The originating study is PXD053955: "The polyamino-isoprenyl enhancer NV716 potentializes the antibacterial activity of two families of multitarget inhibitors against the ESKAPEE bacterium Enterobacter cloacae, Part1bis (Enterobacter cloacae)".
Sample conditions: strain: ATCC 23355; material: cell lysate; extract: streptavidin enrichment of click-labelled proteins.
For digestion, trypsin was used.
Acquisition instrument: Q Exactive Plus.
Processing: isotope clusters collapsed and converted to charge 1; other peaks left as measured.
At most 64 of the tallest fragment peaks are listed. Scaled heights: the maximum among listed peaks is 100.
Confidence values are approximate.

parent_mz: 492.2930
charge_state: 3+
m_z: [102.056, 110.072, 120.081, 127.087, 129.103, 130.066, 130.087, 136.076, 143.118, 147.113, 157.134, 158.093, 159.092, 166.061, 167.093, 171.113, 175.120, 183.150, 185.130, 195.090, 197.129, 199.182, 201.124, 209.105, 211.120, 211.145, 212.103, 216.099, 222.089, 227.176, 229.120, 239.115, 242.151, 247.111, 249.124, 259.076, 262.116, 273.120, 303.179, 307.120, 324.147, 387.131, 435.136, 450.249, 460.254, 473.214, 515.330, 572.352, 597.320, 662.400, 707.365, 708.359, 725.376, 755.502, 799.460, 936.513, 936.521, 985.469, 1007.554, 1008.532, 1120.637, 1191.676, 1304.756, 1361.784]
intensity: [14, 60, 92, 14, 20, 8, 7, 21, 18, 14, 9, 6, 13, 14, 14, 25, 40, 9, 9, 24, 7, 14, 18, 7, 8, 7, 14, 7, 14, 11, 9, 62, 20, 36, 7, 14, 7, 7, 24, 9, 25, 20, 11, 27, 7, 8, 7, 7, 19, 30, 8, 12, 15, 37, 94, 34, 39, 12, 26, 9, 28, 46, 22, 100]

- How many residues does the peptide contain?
  Residue count: 13.

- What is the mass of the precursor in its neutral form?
  The value is 1473.857 Da, the product of (m/z − 1.00728) and 3.

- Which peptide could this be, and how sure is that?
    IGLALAHHFLNLR (99%)

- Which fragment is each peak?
  110.07,H immonium
120.08,F immonium
143.12,a2
157.13,int. LA-CO
158.09,y1-NH3
171.11,b2
175.12,y1
185.13,int. LA
209.11,int. AH
242.15,int. GLA
460.25,y7-NH3++
515.33,y4
662.40,y5
799.46,y6
936.51,y7
1007.55,y8
1120.64,y9
1191.68,y10
1304.76,y11
1361.78,y12

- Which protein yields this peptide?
  Dihydromonapterin reductase (WP5S18C02_21110, A0A6S5K730), residues 18 to 30; the same sequence is also encoded elsewhere (other genes: 5).

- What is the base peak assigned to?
  Ion: y12. m/z: 1361.784. Corresponds to the last 12 residues (GLALAHHFLNLR), charge 1+.

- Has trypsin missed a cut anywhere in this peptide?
  Zero.

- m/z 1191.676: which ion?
  The peak at m/z 1191.676 is assigned to y10, which represents the last 10 residues (ALAHHFLNLR), charge 1+.